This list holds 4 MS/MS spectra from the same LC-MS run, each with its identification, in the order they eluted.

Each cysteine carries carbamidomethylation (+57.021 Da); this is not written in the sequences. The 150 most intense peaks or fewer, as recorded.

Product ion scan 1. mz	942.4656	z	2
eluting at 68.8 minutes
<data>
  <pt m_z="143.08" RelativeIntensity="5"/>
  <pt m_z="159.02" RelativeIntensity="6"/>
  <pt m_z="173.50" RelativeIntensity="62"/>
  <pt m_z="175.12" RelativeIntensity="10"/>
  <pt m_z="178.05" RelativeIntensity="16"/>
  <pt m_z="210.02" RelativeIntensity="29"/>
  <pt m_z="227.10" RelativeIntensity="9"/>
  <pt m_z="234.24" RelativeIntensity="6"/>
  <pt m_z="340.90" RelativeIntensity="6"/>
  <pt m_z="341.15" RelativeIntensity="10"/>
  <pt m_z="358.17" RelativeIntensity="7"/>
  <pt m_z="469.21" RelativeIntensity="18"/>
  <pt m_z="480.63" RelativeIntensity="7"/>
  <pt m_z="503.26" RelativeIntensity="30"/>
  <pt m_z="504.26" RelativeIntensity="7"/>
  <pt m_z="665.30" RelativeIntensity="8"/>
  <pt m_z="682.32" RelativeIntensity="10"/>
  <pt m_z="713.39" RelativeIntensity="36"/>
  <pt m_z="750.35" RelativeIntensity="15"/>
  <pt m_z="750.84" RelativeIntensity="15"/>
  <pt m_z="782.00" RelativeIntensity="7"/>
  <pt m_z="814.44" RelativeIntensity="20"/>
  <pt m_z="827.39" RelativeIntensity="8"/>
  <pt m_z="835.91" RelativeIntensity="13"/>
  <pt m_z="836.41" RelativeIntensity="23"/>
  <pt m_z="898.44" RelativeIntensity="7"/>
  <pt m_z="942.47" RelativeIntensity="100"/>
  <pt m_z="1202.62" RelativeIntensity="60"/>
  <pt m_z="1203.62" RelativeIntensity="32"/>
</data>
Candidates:
  AAAPENQPQYTPLPSGSR (0.90)
Annotation:
ion	m/z
b_2	143.08
y_1	175.12
int(PE)	227.10
int(PENQ)	469.21
y_5	503.26
y_5 M+1	504.26
b_7-NH3	665.30
b_7	682.32
y_7	713.39
y_8	814.44
y_15-NH3(2+)	827.39
y_15(2+)	835.91
y_15(2+) M+1	836.41
y_17-NH3(2+)	898.44
parent(2+)	942.47
y_11	1202.62
y_11 M+1	1203.62

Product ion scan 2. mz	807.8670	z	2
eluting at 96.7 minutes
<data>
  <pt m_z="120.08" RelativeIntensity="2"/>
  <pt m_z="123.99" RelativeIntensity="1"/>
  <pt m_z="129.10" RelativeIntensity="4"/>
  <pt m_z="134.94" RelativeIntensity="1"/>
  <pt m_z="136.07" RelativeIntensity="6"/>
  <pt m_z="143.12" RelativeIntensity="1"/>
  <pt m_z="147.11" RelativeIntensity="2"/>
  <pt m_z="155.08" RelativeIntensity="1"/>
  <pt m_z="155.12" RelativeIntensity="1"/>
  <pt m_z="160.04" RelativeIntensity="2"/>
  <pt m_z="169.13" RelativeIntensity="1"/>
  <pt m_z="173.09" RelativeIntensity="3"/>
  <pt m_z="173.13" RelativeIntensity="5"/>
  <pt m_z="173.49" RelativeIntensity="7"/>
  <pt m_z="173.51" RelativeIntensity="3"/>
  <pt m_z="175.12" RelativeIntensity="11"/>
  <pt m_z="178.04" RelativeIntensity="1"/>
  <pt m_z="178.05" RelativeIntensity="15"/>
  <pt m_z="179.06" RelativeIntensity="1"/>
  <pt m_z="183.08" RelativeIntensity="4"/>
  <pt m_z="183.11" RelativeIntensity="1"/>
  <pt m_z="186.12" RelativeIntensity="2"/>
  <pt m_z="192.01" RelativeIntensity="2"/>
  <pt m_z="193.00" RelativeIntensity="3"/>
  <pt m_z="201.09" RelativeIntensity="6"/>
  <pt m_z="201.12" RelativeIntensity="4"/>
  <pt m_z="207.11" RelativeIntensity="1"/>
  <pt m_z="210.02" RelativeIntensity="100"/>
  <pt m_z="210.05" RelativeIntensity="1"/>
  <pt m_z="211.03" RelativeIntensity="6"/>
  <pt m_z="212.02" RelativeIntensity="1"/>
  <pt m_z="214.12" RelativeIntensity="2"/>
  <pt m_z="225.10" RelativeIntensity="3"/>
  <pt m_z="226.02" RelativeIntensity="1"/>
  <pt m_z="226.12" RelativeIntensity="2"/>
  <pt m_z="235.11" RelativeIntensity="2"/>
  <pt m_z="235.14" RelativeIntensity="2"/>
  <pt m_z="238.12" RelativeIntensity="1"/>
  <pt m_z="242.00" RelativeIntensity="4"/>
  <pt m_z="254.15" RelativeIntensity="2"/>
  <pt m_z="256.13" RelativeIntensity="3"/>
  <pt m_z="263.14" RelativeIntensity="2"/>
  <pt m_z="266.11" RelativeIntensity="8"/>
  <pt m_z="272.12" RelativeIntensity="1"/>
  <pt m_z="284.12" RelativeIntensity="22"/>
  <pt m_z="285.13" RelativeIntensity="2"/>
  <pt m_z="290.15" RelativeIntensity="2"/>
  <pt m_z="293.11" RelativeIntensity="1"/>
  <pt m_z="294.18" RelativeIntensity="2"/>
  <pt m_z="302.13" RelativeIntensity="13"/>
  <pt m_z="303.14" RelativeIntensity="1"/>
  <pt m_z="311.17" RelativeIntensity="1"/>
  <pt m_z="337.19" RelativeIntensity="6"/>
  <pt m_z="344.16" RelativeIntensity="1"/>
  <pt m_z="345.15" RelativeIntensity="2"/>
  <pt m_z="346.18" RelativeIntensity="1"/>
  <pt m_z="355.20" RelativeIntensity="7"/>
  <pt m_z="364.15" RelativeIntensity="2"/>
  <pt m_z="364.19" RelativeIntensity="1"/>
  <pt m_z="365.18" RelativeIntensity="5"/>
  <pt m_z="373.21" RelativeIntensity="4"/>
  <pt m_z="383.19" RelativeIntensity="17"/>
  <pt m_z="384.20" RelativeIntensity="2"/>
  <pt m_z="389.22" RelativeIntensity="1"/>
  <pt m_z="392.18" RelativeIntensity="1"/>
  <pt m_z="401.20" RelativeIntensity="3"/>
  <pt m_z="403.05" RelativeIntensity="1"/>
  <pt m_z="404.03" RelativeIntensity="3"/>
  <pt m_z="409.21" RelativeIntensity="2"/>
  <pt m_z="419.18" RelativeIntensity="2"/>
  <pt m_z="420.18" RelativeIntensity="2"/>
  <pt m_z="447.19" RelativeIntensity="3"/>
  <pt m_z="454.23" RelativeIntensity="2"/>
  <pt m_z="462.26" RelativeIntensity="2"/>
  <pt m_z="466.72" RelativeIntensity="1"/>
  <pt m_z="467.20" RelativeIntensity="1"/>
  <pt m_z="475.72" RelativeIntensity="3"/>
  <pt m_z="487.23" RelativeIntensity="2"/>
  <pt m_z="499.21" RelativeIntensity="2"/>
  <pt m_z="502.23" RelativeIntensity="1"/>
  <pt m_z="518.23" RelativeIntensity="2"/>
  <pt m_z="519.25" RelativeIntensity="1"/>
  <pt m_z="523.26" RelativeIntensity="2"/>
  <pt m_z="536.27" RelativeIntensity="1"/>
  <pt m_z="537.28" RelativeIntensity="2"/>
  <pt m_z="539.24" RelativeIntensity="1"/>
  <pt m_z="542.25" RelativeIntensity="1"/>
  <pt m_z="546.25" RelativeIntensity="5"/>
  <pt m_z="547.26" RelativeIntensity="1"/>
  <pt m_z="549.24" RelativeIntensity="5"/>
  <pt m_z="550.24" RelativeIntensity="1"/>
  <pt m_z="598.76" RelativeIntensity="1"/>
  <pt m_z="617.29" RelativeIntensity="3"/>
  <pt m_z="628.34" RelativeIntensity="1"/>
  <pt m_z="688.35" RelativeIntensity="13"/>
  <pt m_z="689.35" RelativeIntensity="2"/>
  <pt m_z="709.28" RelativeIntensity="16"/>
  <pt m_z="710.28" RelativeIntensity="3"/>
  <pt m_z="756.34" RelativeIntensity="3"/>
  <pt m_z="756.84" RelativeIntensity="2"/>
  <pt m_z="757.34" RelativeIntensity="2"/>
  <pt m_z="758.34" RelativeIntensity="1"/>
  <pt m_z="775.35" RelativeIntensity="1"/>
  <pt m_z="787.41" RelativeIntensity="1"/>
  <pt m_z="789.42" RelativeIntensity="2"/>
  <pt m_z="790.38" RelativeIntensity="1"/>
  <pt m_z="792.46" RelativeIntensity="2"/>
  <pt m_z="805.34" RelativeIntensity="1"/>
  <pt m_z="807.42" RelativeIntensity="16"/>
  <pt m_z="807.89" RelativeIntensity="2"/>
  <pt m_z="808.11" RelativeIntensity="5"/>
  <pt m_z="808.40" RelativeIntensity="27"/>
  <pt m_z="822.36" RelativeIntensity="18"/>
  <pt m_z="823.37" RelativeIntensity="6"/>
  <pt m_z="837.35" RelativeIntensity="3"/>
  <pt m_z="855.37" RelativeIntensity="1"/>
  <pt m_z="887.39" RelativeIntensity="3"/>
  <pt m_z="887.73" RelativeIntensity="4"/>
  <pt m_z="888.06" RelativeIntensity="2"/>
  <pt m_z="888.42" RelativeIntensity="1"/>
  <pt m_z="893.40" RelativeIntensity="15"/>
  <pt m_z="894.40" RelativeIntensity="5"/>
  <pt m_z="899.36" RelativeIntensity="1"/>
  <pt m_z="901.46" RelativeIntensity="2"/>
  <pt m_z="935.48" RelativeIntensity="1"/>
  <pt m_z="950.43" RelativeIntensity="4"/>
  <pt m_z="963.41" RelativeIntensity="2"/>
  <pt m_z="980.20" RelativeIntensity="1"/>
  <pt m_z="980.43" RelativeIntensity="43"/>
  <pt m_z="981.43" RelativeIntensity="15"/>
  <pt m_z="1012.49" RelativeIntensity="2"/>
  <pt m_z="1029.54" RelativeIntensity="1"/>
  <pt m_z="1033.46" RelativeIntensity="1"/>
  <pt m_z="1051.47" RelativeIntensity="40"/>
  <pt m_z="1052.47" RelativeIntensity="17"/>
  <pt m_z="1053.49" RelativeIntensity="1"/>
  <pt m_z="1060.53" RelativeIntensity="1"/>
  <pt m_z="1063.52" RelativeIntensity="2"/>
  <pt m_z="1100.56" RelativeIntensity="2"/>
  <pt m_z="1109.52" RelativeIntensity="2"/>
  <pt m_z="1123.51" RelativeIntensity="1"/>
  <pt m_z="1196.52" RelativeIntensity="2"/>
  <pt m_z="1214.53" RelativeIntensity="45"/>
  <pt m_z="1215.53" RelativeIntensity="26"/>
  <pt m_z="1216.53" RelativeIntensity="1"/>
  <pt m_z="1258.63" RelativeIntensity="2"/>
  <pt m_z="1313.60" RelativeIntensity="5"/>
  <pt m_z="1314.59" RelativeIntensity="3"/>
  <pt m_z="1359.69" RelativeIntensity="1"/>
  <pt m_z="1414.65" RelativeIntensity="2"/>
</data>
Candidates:
  EATVYASALCCVDR (0.99)
Annotation:
ion	m/z
immonium Y	136.07
a_2	173.09
int(TV-CO)	173.13
y_1	175.12
b_2-H2O	183.08
int(TV-H2O)	183.11
b_2	201.09
int(TV)	201.12
int(YA-CO)	207.11
int(YA)	235.11
int(VY-CO)	235.14
int(VY)	263.14
b_3-H2O	284.12
b_3-H2O M+1	285.13
y_2	290.15
b_3	302.13
b_3 M+1	303.14
a_4	373.21
b_4-H2O	383.19
b_4-H2O M+1	384.20
y_3	389.22
b_4	401.20
b_5-H2O	546.25
b_5-H2O M+1	547.26
y_4	549.24
y_4 M+1	550.24
b_6-H2O	617.29
y_5	709.28
y_5 M+1	710.28
y_6-NH3	805.34
y_6	822.36
y_6 M+1	823.37
y_7	893.40
y_7 M+1	894.40
y_8-NH3	963.41
y_8	980.43
y_8 M+1	981.43
y_9-H2O	1033.46
y_9	1051.47
y_9 M+1	1052.47
y_10-H2O	1196.52
y_10	1214.53
y_10 M+1	1215.53
y_10 M+2	1216.53
y_11	1313.60
y_12	1414.65

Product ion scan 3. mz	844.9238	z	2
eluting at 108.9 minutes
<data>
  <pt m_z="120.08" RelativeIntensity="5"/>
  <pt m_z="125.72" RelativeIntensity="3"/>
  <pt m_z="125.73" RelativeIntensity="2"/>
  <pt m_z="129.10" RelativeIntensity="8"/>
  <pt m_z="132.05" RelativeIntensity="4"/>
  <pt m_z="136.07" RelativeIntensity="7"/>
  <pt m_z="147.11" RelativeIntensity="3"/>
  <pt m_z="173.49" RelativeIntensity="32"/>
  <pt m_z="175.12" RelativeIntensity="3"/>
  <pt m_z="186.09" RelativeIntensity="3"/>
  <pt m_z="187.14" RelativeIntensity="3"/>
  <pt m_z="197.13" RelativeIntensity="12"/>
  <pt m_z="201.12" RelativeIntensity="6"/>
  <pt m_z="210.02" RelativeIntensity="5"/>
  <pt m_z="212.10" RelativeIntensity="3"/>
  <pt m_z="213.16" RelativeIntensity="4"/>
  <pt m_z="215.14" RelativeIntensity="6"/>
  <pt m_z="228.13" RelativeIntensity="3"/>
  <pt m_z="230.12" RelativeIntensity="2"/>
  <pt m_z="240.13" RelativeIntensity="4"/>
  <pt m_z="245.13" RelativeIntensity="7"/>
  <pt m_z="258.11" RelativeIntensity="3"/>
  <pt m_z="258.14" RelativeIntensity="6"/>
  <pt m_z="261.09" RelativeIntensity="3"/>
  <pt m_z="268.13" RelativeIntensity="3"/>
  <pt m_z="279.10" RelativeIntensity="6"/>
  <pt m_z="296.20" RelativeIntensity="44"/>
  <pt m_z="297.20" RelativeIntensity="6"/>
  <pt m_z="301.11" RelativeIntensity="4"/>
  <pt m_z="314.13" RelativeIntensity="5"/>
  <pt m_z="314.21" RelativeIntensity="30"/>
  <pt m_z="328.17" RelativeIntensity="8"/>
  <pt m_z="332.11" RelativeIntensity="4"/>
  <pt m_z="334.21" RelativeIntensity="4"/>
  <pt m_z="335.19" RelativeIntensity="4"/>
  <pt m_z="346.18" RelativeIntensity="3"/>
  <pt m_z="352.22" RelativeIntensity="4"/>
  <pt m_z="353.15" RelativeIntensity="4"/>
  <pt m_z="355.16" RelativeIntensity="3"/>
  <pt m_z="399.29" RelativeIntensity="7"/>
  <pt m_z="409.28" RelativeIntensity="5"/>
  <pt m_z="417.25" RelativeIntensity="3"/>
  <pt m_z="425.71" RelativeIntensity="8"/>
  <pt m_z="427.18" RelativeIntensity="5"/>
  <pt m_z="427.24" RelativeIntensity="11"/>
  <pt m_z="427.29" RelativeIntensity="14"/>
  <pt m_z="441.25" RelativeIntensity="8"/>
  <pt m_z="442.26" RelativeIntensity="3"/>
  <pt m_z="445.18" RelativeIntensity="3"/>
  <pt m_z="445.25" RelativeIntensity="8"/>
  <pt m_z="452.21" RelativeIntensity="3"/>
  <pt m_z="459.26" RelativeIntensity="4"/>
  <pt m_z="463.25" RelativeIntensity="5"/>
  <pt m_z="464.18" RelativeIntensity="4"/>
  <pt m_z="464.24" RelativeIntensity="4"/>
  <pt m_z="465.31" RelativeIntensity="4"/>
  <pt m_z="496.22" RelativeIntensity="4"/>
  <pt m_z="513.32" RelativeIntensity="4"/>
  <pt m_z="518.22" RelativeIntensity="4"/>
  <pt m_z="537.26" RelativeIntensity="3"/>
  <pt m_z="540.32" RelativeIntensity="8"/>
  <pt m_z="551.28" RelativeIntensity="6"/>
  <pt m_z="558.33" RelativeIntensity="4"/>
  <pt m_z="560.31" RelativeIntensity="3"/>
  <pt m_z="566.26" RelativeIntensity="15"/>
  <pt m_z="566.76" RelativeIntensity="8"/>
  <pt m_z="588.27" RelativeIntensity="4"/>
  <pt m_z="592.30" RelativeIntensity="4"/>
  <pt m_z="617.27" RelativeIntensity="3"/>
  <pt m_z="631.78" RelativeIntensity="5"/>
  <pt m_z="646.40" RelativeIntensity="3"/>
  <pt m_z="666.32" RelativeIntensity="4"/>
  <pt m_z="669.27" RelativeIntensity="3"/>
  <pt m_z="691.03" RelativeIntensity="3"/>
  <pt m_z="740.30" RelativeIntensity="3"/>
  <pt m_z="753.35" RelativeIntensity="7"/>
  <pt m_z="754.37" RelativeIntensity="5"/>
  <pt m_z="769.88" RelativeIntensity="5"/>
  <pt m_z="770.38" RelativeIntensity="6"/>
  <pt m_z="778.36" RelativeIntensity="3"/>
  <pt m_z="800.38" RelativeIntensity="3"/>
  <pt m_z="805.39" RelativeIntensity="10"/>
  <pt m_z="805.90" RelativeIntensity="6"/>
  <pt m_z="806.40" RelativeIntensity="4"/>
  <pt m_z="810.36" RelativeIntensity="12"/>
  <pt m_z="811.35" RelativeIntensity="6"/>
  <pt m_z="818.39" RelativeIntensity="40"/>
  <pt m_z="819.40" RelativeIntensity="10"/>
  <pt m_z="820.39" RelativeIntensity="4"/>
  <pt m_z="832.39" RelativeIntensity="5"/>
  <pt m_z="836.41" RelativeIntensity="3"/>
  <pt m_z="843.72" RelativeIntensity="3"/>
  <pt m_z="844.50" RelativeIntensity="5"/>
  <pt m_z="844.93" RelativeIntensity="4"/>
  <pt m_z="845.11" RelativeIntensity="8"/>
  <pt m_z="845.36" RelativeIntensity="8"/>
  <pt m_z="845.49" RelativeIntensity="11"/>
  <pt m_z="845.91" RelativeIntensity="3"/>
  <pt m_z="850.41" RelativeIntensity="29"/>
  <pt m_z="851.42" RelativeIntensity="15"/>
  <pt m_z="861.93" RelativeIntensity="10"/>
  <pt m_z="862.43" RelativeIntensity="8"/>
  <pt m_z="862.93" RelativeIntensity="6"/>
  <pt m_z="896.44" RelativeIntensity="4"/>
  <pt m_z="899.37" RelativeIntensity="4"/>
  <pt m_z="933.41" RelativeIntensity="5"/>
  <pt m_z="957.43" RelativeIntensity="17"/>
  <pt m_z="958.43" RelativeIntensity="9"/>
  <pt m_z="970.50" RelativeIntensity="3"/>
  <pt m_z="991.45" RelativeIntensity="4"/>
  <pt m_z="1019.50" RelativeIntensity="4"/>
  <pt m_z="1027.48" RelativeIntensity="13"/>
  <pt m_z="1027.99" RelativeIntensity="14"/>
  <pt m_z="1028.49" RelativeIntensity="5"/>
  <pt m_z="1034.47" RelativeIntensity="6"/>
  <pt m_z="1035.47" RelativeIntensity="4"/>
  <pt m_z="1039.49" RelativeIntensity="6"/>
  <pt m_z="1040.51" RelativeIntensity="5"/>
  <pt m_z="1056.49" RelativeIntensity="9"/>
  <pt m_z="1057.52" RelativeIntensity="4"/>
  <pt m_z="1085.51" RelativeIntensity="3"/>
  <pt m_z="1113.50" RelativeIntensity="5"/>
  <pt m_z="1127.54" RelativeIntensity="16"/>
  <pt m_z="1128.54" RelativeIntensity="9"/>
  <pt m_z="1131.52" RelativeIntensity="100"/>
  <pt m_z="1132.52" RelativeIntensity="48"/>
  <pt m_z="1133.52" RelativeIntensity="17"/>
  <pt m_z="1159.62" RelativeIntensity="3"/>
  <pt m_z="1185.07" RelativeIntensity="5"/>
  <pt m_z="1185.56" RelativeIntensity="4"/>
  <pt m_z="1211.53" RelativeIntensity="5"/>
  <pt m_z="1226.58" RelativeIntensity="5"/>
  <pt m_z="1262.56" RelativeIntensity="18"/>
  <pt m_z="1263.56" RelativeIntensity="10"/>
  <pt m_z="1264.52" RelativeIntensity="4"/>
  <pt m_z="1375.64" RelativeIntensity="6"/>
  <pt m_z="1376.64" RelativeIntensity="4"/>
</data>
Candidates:
  LTVLMPTDPEEASASK (0.99)
Annotation:
ion	m/z
y_1-H2O	129.10
y_1	147.11
a_2	187.14
b_2-H2O	197.13
int(TV)	201.12
int(VL)	213.16
b_2	215.14
int(LM)	245.13
b_3-H2O	296.20
b_3-H2O M+1	297.20
int(PTD)	314.13
b_3	314.21
a_4	399.29
b_4-H2O	409.28
int(PEEA)	427.18
b_4	427.29
int(VLMP)	441.25
y_5-H2O	445.25
y_5	463.25
b_5-H2O	540.32
b_5	558.33
y_11(2+)	566.26
y_11(2+) M+1	566.76
y_6	592.30
y_12(2+)	631.78
int(PTDPEE)	669.27
y_8-H2O	800.38
y_8	818.39
y_8 M+1	819.40
parent-NH3(2+)	836.41
y_9	933.41
y_10	1034.47
y_10 M+1	1035.47
y_11-H2O	1113.50
y_11	1131.52
y_11 M+1	1132.52
y_11 M+2	1133.52
b_11	1226.58
y_12	1262.56
y_12 M+1	1263.56
y_13	1375.64
y_13 M+1	1376.64
Likely interfering peptide: YDGQVAVFGSDFQEK, 2+, precursor 845.39. Ions: b_2 279.10, b_4 464.18, y_4 551.28, y_7 810.36, y_8 957.43, y_9 1056.49, y_10 1127.54

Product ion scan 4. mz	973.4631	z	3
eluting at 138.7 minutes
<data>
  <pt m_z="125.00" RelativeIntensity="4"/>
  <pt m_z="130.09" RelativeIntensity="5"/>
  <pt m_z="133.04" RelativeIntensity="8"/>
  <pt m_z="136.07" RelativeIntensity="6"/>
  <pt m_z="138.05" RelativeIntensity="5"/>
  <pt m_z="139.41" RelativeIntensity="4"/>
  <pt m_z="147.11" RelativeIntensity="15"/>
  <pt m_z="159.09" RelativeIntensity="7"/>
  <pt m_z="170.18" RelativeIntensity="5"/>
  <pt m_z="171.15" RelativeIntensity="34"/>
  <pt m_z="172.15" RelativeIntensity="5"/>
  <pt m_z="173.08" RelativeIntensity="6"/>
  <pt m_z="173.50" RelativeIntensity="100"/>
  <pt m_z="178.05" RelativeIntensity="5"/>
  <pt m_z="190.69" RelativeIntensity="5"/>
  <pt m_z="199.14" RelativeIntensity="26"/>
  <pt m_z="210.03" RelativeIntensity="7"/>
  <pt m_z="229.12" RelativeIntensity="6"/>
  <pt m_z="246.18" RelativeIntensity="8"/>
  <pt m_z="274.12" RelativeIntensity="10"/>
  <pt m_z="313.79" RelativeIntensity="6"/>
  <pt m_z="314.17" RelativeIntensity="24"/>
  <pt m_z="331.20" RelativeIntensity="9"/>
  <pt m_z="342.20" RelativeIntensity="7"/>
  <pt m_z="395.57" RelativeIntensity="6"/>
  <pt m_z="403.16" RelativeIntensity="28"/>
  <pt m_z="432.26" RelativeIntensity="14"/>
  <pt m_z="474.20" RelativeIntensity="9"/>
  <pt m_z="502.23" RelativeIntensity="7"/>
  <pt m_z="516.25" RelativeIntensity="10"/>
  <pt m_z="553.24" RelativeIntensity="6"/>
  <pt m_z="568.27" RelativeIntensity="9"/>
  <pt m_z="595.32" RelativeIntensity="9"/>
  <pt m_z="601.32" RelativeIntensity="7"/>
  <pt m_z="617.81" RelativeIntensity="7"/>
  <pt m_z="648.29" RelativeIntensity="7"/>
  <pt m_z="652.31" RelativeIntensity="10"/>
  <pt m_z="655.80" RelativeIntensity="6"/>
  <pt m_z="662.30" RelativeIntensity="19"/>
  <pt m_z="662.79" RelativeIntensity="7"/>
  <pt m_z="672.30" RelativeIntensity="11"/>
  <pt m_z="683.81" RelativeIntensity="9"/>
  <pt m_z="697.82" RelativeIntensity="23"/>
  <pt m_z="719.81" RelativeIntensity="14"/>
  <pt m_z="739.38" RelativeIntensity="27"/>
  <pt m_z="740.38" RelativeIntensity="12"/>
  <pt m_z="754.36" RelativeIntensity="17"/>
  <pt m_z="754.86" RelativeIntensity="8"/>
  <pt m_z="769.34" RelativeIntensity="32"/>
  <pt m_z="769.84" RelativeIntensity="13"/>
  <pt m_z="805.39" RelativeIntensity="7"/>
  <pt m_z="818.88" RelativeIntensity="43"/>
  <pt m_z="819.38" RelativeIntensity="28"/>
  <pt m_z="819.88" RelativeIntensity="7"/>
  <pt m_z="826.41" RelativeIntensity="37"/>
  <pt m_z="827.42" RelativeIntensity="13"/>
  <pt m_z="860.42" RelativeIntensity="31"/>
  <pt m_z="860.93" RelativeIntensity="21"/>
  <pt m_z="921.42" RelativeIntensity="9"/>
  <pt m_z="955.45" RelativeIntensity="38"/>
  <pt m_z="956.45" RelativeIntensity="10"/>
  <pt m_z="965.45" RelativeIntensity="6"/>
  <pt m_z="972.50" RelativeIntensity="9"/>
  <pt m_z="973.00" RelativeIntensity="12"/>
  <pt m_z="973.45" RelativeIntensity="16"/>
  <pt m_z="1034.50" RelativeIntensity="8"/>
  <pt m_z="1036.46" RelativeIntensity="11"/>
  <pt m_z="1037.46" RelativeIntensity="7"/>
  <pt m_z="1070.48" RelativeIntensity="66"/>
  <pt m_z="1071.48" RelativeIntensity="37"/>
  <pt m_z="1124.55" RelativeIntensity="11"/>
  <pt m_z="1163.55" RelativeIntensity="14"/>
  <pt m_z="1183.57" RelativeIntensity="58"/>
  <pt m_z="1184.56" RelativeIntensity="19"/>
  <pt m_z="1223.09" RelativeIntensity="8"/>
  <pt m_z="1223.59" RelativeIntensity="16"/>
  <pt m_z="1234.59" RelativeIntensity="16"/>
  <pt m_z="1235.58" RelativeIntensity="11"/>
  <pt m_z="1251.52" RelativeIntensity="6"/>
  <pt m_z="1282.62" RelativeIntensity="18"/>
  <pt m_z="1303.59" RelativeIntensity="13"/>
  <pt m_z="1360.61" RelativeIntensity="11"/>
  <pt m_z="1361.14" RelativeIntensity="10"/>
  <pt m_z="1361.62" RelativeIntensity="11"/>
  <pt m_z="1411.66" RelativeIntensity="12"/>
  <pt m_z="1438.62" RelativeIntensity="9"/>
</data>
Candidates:
  VVDCPTPHQTVCLEVLDESGSYWVK (0.99)
Annotation:
ion	m/z
y_1-NH3	130.09
immonium C(cam)	133.04
immonium Y	136.07
y_1	147.11
immonium W	159.09
a_2	171.15
a_2 M+1	172.15
b_2	199.14
int(EV)	229.12
y_2	246.18
int(CL)	274.12
b_3	314.17
int(LEV)	342.20
int(CLE)	403.16
y_3	432.26
b_4	474.20
int(VCLE)	502.23
b_5-H2O	553.24
b_10(2+)	568.27
y_4	595.32
b_11(2+)	617.81
b_6	672.30
b_12(2+)	697.82
y_6	739.38
y_6 M+1	740.38
b_13(2+)	754.36
b_13(2+) M+1	754.86
b_7	769.34
b_14(2+)	818.88
b_14(2+) M+1	819.38
b_14(2+) M+2	819.88
y_7	826.41
y_7 M+1	827.42
y_8	955.45
y_9	1070.48
y_9 M+1	1071.48
y_10	1183.57
y_10 M+1	1184.56
y_21(2+)	1223.09
y_21(2+) M+1	1223.59
b_11	1234.59
y_11	1282.62
y_23(2+)	1360.61
y_12	1411.66

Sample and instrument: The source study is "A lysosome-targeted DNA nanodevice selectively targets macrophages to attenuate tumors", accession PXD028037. The sample was prepared from Mus musculus. The study asks why tumor-associated macrophages cross-present antigens poorly, linking this to hyperactive lysosomal cysteine protease activity, and tests a lysosome-targeted DNA nanodevice (E64-DNA) that inhibits these proteases in mouse tumor models. Proteomics compared whole-cell lysates of M1 and M2 bone marrow-derived macrophages and sorted M1-like and M2-like tumor-associated macrophages. The peptides come from proteins digested with trypsin. Setup: Orbitrap Fusion Lumos, HCD.